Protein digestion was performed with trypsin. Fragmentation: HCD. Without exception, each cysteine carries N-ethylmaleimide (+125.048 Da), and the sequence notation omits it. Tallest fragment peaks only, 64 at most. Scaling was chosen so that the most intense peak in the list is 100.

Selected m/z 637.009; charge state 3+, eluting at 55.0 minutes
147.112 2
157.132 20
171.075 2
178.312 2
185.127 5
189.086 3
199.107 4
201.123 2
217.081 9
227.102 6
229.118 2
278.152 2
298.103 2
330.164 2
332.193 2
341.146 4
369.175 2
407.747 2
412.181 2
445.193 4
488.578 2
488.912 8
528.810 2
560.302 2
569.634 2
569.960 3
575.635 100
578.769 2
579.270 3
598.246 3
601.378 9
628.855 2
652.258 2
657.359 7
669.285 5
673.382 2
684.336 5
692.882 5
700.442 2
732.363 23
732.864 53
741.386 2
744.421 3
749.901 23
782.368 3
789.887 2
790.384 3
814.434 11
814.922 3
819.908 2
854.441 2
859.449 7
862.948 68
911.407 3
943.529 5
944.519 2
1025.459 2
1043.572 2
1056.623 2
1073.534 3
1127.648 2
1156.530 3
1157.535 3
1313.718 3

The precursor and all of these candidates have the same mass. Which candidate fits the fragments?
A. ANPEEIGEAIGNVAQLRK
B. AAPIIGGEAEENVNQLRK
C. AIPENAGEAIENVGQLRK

AIPENAGEAIENVGQLRK, candidate C. Count of matched b and y ions: 3 for A, 1 for B and 17 for C.

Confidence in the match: 99%
What each peak is:
575.635	y16 3+
862.948	y16 2+
749.901	y14 2+
157.132	a2
814.434	y15 2+
601.378	y5
657.359	y12 2+
943.529	y8
692.882	y13 2+
185.127	b2
341.146	internal-PEN
579.270	b6-NH3
782.368	b8
1313.718	y12
598.246	internal-PENAGE
1127.648	y10
528.810	y9 2+
854.441	y16-NH3 2+
700.442	y6
628.855	y11 2+
412.181	internal-PENA
407.747	y7 2+
741.386	y14-NH3 2+
147.112	y1
1056.623	y9